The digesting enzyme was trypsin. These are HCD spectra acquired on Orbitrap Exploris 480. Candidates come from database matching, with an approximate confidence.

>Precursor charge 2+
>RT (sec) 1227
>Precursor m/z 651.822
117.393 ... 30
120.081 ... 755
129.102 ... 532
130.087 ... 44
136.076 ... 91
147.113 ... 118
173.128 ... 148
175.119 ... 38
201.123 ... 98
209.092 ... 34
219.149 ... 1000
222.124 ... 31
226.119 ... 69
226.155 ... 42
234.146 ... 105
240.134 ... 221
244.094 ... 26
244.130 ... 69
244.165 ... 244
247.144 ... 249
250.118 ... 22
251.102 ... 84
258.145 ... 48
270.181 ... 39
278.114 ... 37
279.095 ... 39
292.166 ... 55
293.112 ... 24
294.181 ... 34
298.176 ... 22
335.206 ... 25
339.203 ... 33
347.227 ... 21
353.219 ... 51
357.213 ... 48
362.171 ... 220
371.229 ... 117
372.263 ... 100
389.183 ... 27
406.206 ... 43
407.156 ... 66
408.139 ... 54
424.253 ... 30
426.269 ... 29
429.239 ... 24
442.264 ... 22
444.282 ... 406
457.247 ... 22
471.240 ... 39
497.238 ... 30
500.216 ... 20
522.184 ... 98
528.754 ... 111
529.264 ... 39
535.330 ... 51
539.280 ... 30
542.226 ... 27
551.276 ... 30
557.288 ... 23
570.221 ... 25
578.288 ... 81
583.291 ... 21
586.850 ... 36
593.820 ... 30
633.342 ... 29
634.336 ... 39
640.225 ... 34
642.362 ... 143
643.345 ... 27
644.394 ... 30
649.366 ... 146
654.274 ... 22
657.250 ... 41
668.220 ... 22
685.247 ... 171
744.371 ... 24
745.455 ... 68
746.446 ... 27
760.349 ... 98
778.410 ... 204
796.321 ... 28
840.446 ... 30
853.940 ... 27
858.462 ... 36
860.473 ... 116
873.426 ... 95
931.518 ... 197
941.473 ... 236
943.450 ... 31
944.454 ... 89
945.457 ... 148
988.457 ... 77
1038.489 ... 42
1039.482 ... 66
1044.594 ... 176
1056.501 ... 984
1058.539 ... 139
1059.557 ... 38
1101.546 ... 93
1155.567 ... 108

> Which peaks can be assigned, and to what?
147.113 y1 +K
244.165 y2 +P
372.263 y3 +K
649.366 y5 +NY
778.410 y6 +E
941.473 y7 +Y
471.240 y7++
1056.501 y8 +D
528.754 y8++
1155.567 y9 +V
578.288 y9++
247.144 b2 +FV
362.171 b3 +D
654.274 b5 +YE
129.102 y1-H2O
130.087 y1-NH3
226.155 y2-H2O
1038.489 y8-H2O
1039.482 y8-NH3
219.149 a2
244.094 int(EN)
250.118 int(NY-CO)
278.114 int(NY)
292.166 int(YK)
293.112 int(YE)
406.206 int(NYK)
407.156 int(YEN)
408.139 int(DYE)
522.184 int(DYEN)
570.221 int(YENY)
120.081 imm F
136.076 imm Y

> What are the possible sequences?
FVDYENYKPK - secure, 99%
Probable second peptide in the scan: EKLADTSIPLSK, charge 2, m/z 651.37; its peaks: y2 234.146, b2 258.145, y3 347.227, b3 371.229, b4 442.264, y4 444.282, y6 644.394, b8 858.462, y8 860.473, y10 1044.594